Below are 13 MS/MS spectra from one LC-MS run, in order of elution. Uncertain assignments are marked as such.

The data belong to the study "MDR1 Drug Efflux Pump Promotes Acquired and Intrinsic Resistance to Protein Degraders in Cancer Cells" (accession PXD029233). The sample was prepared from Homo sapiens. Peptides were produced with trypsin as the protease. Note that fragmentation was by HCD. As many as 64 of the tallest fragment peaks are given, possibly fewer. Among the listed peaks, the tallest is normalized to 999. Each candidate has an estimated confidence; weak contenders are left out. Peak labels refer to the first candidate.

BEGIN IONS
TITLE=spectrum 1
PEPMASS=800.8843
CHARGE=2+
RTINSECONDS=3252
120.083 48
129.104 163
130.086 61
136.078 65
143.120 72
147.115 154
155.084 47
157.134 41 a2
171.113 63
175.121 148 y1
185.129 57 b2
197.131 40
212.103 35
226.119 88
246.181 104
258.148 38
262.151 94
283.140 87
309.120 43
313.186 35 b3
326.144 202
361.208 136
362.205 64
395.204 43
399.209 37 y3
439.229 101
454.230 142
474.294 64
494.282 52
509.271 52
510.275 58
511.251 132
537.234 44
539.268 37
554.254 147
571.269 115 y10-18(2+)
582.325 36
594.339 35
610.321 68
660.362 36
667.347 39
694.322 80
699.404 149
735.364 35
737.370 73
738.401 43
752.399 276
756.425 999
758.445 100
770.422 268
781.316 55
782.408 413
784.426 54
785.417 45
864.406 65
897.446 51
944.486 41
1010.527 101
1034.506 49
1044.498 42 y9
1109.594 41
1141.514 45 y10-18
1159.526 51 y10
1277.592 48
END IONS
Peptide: LAQEN[Deamidated]GWGVM[Oxidation]VSHR, toss-up, 40%; else LAQEN[Deamidated]GW[Oxidation]GVMVSHR, long shot, 15%
Same sequence; the site is what is uncertain.

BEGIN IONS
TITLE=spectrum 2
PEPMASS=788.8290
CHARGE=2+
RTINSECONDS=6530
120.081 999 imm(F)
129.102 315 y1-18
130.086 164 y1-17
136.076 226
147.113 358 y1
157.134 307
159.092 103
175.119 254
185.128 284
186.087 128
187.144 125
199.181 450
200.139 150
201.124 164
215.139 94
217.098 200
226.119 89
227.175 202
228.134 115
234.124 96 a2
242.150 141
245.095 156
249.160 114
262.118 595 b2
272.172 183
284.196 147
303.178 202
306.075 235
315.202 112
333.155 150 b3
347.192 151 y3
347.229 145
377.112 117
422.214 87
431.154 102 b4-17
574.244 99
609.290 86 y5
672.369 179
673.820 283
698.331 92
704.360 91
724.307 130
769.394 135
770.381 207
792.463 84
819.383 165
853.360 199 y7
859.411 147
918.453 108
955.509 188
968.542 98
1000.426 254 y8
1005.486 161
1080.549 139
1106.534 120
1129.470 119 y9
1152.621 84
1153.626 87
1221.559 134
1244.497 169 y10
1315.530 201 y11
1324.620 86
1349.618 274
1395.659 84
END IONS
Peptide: FNADEFEDM[Dioxidation]VAEK, very likely, 90%
PTMs: dioxidation on M9
Explained intensity: 34%
Bond coverage: 8 of 12

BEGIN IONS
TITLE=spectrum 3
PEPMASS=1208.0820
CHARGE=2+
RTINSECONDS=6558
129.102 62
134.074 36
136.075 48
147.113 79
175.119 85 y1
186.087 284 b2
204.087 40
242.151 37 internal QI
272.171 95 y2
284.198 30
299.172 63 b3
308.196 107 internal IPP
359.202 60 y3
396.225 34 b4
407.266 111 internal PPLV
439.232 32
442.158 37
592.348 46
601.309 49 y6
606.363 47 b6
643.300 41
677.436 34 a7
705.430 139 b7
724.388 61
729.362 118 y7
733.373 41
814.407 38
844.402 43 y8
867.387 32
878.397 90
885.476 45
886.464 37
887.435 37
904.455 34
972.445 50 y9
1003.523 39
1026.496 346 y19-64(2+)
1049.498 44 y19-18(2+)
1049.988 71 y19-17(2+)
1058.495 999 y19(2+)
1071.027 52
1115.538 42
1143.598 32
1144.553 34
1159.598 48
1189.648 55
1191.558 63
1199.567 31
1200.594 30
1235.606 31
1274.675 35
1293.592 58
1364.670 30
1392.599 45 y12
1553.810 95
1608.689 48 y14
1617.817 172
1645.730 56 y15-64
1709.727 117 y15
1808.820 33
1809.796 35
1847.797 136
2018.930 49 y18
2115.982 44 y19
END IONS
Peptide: GQIPPLVTTDC[Carbamidomethyl]M[Oxidation]IQDQGNASPR with an M+1 precursor, near certain, 99%
PTMs: carbamidomethylation on C11 and oxidation on M12
Explained intensity: 62%
Bond coverage: 14 of 21

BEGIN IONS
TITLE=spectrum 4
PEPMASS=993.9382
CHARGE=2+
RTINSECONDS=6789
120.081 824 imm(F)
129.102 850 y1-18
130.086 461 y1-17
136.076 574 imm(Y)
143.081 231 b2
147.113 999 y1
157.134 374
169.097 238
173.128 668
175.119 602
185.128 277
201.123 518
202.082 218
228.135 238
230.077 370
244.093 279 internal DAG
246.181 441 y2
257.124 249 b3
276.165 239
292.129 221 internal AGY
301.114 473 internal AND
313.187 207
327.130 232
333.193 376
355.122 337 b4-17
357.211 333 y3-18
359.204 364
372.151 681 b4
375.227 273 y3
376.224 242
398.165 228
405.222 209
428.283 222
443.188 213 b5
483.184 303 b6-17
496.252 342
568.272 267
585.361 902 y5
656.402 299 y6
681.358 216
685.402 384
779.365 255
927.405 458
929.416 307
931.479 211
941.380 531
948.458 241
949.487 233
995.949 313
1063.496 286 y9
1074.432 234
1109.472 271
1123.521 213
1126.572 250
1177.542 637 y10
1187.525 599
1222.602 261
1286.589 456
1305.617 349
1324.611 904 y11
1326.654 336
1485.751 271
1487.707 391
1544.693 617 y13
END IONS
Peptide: AANDAGYFNDEM[Dioxidation]APIEVK, very likely, 90%
PTMs: dioxidation on M12
Explained intensity: 46%
Bond coverage: 12 of 17

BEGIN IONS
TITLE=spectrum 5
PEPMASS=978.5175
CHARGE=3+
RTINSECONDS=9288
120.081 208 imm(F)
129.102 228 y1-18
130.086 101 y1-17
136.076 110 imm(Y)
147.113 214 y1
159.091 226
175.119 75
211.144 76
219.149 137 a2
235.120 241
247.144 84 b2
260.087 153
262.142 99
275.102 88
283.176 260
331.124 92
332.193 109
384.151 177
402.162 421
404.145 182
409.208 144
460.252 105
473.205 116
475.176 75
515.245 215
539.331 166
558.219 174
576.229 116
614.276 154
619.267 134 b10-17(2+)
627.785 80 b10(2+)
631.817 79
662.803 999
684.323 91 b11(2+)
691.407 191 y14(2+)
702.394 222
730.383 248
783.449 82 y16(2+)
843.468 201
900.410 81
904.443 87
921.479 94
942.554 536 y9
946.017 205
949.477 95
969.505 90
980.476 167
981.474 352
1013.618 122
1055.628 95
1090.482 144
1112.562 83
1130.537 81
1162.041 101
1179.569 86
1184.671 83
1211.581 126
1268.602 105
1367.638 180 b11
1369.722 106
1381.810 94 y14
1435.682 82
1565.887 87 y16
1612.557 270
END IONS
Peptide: VFSYM[Oxidation]DRQPNLPSPGTLAPTTLQGVVK with an M+1 precursor, very likely, 90%
PTMs: oxidation on M5
Explained intensity: 25%
Bond coverage: 6 of 26

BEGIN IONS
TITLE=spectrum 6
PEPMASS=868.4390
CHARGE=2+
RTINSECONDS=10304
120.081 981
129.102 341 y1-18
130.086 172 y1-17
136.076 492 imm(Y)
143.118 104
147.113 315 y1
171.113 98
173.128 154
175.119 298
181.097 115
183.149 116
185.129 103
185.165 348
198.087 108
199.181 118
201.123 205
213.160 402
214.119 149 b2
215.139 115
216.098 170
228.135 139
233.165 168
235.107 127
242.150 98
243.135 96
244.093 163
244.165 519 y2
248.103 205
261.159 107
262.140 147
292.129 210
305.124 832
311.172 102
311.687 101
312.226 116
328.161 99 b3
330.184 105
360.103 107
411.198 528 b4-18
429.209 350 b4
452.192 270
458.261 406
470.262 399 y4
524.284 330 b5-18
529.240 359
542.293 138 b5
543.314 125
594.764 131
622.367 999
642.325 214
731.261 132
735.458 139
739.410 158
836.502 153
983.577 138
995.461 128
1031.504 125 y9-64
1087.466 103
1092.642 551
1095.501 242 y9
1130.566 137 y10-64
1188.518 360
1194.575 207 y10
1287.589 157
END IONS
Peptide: [Carbamyl]-GINTLVTYDM[Oxidation]VPEPK, very likely, 85%
PTMs: carbamylation on the N-terminus and oxidation on M10
Explained intensity: 30%
Bond coverage: 8 of 14

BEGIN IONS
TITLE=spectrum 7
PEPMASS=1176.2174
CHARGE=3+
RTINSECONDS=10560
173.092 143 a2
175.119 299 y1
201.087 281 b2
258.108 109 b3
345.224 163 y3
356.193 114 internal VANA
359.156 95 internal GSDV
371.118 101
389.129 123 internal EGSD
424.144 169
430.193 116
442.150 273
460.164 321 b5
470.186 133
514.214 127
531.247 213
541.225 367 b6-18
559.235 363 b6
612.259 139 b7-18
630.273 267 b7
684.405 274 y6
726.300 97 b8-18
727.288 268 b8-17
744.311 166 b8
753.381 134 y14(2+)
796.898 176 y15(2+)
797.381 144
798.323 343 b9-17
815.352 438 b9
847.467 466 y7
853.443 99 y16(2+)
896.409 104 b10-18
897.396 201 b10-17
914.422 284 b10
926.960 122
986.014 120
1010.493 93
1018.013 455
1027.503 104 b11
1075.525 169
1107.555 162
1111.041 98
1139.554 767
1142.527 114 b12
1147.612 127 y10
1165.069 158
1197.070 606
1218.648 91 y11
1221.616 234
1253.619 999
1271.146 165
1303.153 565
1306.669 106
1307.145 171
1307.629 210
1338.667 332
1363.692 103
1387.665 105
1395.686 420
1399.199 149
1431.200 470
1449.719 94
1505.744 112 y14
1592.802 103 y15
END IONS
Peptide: AEGSDVANAVLDGADC[Carbamidomethyl]IM[Dioxidation]LSGETAKGDYPLEAVR, very likely, 85%
PTMs: carbamidomethylation on C16 and dioxidation on M18
Explained intensity: 44%
Bond coverage: 19 of 33

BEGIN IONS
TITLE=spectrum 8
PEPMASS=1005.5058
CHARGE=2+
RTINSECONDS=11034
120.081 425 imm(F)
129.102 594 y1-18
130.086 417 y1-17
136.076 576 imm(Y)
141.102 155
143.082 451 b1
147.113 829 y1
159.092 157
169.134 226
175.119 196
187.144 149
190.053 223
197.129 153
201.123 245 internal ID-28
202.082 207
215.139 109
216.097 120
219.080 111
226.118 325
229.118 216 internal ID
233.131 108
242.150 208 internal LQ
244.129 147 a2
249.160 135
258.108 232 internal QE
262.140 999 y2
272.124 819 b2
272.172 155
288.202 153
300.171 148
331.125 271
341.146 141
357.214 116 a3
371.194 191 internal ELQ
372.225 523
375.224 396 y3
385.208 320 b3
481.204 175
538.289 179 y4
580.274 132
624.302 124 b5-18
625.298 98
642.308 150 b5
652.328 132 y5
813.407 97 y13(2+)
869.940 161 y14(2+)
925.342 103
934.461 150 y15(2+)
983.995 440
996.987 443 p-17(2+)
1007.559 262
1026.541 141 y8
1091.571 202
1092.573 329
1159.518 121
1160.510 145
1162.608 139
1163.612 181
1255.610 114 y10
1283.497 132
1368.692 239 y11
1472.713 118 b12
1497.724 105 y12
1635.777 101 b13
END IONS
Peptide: [Carbamyl]-VELQELNDRFANYIDK, very likely, 90%
PTMs: carbamylation on the N-terminus
Explained intensity: 60%
Bond coverage: 12 of 15

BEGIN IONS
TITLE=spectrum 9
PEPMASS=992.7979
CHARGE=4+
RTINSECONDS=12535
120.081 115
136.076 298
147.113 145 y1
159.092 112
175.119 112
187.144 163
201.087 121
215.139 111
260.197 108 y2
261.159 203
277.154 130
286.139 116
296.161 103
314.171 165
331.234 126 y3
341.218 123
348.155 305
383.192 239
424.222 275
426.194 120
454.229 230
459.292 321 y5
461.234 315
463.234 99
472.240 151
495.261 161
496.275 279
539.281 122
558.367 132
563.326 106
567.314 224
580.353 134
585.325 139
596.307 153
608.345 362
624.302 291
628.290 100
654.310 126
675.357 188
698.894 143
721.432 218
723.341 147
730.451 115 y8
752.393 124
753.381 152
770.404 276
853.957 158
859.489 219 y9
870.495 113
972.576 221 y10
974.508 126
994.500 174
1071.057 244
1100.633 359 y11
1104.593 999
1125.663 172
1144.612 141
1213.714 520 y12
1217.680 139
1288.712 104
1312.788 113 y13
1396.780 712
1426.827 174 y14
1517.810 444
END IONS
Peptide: RLQEQNAIDM[Oxidation]EIIVNAKTLDGGLNVIQLETAVGAAIK with an M+3 precursor, likely, 75%; else RLQEQNAIDM[Oxidation]EIIVN[Deamidated]AKTLDGGLNVIQLETAVGAAIK with an M+2 precursor, long shot, 5%; else RLQEQN[Deamidated]AIDM[Oxidation]EIIVNAKTLDGGLNVIQLETAVGAAIK with an M+2 precursor, long shot, 5%
Deamidation and a 13C precursor both add about 1 Da.

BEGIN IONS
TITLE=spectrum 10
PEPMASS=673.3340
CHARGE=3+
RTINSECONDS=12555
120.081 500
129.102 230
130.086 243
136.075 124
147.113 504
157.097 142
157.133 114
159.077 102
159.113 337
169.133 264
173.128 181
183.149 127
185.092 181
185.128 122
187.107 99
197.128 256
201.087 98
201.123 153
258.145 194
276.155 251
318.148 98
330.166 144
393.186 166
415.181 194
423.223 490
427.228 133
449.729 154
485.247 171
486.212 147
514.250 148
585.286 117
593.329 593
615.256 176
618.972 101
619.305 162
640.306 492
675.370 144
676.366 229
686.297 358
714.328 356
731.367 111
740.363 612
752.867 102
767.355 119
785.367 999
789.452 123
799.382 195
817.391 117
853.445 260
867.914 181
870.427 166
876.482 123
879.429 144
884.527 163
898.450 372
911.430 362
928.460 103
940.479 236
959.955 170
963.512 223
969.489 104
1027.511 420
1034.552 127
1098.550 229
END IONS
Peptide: no peptide assigned

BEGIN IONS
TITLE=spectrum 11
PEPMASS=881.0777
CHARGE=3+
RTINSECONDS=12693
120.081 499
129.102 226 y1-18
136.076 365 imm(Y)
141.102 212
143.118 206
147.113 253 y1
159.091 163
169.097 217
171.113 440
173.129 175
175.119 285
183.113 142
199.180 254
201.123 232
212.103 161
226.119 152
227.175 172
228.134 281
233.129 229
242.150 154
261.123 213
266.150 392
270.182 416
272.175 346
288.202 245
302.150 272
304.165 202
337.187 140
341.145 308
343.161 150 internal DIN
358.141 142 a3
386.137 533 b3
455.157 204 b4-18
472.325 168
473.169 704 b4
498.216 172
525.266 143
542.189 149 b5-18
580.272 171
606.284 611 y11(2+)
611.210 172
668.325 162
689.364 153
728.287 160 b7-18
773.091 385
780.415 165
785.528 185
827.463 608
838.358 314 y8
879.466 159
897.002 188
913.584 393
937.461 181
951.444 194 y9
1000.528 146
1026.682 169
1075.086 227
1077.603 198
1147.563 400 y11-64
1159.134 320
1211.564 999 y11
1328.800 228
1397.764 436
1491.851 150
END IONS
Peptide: C[Pyro-carbamidomethyl]ELSSSVQTDINLPYLTM[Oxidation]DSSGPK, long shot, 35%

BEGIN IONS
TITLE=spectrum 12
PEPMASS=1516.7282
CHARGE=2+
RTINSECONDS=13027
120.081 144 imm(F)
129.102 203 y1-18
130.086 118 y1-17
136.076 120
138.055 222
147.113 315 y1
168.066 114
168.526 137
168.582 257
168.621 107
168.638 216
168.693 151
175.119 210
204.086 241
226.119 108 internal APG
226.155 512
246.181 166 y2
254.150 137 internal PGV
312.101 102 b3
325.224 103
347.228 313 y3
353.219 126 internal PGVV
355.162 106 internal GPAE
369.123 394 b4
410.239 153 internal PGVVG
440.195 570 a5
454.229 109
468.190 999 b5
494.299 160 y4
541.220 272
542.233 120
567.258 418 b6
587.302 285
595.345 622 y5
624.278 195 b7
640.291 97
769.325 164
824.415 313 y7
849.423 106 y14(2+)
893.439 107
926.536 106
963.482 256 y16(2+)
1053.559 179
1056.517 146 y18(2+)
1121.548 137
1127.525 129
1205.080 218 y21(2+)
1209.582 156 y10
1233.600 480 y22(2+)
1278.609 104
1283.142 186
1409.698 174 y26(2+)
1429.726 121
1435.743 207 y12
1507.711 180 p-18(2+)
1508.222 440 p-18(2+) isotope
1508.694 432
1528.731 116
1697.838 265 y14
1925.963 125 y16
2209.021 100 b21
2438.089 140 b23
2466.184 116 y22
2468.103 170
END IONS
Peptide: C[Pyro-carbamidomethyl]APGVVGPAEADIDFDIIRNDNDTFTVK, likely, 75%

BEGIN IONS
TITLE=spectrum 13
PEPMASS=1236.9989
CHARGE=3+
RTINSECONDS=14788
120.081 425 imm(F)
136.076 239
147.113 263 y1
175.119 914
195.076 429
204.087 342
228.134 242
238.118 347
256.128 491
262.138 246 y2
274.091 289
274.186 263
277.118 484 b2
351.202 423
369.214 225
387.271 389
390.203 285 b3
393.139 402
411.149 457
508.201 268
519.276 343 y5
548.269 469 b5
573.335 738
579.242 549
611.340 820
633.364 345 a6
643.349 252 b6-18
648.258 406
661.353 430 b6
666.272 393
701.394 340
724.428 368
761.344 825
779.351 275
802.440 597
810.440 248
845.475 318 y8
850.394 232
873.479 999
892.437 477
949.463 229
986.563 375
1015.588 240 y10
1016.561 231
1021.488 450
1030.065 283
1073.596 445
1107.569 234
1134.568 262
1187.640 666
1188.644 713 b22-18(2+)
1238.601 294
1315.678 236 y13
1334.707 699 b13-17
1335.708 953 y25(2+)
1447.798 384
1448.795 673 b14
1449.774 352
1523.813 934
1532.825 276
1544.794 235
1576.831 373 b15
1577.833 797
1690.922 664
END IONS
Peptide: FELTGIP[Oxidation]PAPRGVPQIEVTFDIDANGILNVSAVDK, long shot, 10%; else FELTGIPP[Oxidation]APRGVPQIEVTFDIDANGILNVSAVDK, long shot, 10%; else FELTGIPPAP[Oxidation]RGVPQIEVTFDIDANGILNVSAVDK, long shot, 10%
Same sequence; the site is what is uncertain.